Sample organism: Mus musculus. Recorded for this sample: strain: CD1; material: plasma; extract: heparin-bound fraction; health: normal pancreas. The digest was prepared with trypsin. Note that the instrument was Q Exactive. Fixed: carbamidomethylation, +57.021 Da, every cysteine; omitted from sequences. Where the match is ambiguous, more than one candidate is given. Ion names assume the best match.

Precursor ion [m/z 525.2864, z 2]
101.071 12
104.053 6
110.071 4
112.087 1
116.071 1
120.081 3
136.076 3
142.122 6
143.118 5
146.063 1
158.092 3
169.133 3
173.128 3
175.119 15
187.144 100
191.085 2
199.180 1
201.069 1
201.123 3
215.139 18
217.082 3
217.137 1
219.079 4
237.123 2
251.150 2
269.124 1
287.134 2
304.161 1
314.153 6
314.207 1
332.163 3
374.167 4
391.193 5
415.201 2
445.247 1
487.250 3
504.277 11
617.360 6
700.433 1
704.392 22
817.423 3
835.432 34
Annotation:
ion	m/z
a2	187.144
y7	835.432
y6	704.392
b2	215.139
y1	175.119
y4	504.277
y5	617.360
immonium M	104.053
IMS-18 internal	314.153
y3	391.193
y3-17	374.167
MS internal	219.079
SI internal	201.123
IMS internal	332.163
SI-28 internal	173.128
y1-17	158.092
y7-18	817.423
y4-17	487.250
SE internal	217.082
MS-28 internal	191.085
y2-17	287.134
b4-18	415.201
immonium R-17	112.087
MS-18 internal	201.069
SIL internal	314.207
y2	304.161
IMSI internal	445.247
Peptide call: TIMSILSER
Probability correct: 0.99
Chemical formula: C44H80N12O15S; Mass error: -0.4 ppm; Explained intensity: 85%; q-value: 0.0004; Protein: Complement C2 (C2, P21180); Organism: Mus musculus; Stretches of unproven order: T1-I2